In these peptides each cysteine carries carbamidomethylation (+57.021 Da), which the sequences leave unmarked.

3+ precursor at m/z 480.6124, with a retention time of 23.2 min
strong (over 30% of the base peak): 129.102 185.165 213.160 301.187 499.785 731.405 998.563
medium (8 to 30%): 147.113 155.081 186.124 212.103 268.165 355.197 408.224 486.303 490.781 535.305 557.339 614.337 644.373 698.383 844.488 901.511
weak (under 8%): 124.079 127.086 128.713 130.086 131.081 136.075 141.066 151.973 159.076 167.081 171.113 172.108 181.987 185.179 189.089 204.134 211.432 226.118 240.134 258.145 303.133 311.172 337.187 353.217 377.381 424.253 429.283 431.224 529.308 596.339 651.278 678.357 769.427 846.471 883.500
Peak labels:
- y1, 147.113
- y2, 204.134
- y3, 301.187
- y4, 429.283
- y5, 486.303
- y6, 557.339
- y7, 644.373
- y8, 731.405
- y9, 844.488
- y10, 901.511
- y11, 998.563
- y11(2+), 499.785
- y12(2+), 535.305
- y14(2+), 614.337
- b2, 213.160
- b7, 596.339
- y1-H2O, 129.102
- y1-NH3, 130.086
- y2-H2O, 186.124
- y11-H2O(2+), 490.781
- b4-H2O, 353.217
- b5-H2O, 424.253
- a2, 185.165
- int(PG-CO), 127.086
- int(AS-CO), 131.081
- int(AS-H2O), 141.066
- int(PG), 155.081
- int(AS), 159.076
- int(VA), 171.113
- int(APG), 226.118
- int(VAS-H2O), 240.134
- int(VAS), 258.145
- int(PGL), 268.165
- int(SSAG), 303.133
- int(PGLS), 355.197
Rank 1: IVASAPGLSSAGKPGK (confidence 99%)
Molecular formula: C63H110N18O20; Calculated mass: 1438.8144 Da; Mass error: +0.7 ppm; Measured neutral mass: 1438.815 Da

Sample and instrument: Taxon: Flavobacterium johnsoniae UW101. Sample details: strain: UW101; extract: SDS-PAGE gel bands, trypsin digest. Enzymatic digestion was performed using trypsin. The mass spectrometer used for acquisition was Orbitrap Fusion Lumos.